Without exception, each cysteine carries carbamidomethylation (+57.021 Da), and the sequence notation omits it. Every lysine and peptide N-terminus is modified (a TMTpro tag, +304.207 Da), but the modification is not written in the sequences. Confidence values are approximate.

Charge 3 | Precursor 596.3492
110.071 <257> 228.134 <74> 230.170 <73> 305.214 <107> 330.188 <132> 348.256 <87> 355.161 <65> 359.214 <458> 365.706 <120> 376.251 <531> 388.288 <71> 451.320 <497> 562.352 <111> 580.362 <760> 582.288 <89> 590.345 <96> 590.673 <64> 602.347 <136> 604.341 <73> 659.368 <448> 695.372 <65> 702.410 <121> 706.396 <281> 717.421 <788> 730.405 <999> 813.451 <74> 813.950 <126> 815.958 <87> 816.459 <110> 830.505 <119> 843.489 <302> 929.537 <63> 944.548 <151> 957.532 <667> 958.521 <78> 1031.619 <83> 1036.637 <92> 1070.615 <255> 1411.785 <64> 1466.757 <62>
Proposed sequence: APEGALNIHEK
Confidence in the match: 99%
PTMs: only the fixed ones
Elemental formula: C67[13C]14H133N17[15N]4O23
Calculated monoisotopic mass: 1786.0234 Da
Precursor mass error: +1.3 ppm
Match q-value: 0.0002
Protein's organism: Mus musculus
Assignments: [(110.071, "imm H"), (228.134, "int LN"), (305.214, "cleaved tag"), (348.256, "a1"), (355.161, "int PEGA"), (359.214, "y3^2+"), (376.251, "b1"), (451.320, "y1"), (562.352, "y2-18"), (580.362, "y2"), (582.288, "int PEGALN"), (590.345, "precursor-18^3+"), (590.673, "precursor-17^3+"), (602.347, "b3"), (604.341, "b9^2+"), (659.368, "b4"), (702.410, "a5"), (706.396, "y10^2+"), (717.421, "y3"), (730.405, "b5"), (830.505, "y4"), (843.489, "b6"), (929.537, "a7"), (944.548, "y5"), (957.532, "b7"), (1070.615, "b8"), (1411.785, "y10")]

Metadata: Sampled organism(s): Mus musculus. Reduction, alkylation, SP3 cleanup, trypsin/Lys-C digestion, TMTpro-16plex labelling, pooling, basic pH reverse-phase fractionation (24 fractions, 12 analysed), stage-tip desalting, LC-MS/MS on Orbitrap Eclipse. Sample details: multiplex: pooled TMTpro-16plex channels of mixed experimental conditions. Enzyme used for proteolysis: trypsin. Setup: Orbitrap Eclipse, HCD.